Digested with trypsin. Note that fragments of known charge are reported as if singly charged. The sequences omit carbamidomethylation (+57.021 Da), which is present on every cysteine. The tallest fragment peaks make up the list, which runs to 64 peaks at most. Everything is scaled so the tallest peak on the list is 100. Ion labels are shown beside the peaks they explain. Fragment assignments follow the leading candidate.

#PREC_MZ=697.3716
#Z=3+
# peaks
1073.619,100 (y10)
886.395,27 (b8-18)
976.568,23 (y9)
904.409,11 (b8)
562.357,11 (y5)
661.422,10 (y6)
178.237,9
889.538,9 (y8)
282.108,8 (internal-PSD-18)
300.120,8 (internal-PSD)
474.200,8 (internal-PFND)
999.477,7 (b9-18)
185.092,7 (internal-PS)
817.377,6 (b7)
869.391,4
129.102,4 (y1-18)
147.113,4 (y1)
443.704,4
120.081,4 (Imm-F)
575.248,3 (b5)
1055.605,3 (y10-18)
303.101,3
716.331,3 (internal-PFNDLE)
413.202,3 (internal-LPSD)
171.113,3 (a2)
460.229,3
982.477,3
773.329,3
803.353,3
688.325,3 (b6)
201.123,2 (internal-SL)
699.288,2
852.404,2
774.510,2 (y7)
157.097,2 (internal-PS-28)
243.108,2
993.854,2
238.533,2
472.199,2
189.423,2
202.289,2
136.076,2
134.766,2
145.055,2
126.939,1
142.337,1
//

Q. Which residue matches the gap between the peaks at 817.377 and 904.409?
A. Gap 87.032: serine (S), residue mass 87.032.

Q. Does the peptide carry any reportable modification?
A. No modification to report.

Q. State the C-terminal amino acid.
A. Lysine (K)

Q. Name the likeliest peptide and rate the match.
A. TPFNDLESLPSDLVSSLKK, 0.99

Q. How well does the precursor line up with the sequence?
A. A theoretical m/z of 697.3720 puts the error at -0.6 ppm.